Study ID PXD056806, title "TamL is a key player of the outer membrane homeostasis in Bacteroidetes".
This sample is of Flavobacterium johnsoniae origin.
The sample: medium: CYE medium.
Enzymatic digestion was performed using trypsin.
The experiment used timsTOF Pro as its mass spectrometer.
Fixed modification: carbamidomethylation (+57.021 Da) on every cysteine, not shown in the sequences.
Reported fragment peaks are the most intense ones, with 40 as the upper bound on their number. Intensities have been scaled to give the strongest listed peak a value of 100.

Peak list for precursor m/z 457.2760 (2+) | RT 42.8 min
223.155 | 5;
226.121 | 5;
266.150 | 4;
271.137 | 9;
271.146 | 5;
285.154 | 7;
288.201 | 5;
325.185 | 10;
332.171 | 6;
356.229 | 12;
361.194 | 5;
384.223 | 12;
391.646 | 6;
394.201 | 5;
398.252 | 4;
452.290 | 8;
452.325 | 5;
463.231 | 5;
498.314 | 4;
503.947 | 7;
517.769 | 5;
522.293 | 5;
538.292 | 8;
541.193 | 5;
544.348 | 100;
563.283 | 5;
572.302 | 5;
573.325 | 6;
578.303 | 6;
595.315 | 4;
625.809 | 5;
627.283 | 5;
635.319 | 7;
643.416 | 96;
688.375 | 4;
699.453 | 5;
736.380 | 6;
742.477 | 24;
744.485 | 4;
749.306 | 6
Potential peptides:
#1 GNVVGNIIK 90%
Modifications: none | Monoisotopic mass: 912.5393 Da | Bond coverage: 3 of 8 | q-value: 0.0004
Interpreted peaks: 544.348 -> y5 | 643.416 -> y6 | 742.477 -> y7 | 271.137 -> b3 | 285.154 -> internal GNI | 384.223 -> internal VGNI